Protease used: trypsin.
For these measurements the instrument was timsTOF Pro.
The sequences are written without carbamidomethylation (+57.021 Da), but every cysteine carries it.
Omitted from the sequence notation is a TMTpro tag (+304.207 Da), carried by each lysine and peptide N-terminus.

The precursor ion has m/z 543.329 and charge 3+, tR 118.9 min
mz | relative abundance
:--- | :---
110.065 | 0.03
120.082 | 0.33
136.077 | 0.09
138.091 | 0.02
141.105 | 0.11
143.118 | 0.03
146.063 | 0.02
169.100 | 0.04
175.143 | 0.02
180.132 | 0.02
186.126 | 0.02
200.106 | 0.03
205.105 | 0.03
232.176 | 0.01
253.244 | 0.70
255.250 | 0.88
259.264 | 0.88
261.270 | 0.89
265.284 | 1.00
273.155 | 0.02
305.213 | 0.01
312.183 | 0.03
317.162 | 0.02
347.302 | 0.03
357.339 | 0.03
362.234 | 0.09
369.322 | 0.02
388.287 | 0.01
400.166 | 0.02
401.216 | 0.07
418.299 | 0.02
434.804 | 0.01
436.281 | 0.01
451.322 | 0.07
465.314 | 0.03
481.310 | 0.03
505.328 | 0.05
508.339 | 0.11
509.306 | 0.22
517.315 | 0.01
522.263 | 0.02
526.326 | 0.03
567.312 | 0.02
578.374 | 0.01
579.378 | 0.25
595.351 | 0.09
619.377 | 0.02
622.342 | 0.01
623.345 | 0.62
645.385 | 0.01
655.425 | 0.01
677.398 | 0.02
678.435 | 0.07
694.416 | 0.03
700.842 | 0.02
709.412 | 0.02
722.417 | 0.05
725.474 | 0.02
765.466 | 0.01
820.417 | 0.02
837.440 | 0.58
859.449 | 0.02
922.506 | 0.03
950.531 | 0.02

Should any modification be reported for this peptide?
No reportable modification.

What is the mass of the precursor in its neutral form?
By the relation M = (m/z − 1.00728) × 3, M is 1626.965 Da.

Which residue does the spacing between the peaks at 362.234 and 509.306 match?
The residue mass of phenylalanine (F) is 147.068, which matches the gap of 147.072.

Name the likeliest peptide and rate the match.
GFNVDLVAGK (very strong, 99%)

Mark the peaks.
623.345 is b3; 837.440 is b5; 120.082 is immonium F; 579.378 is y3; 509.306 is b2; 508.339 is y2; 362.234 is b1; 595.351 is a3; 451.322 is y1; 678.435 is y4; 722.417 is b4; 481.310 is a2; 694.416 is a4; 950.531 is b6; 820.417 is b5-NH3; 305.213 is whole tag

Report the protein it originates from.
Galectin (Lgals8, G3HWD9), residues 212 to 221.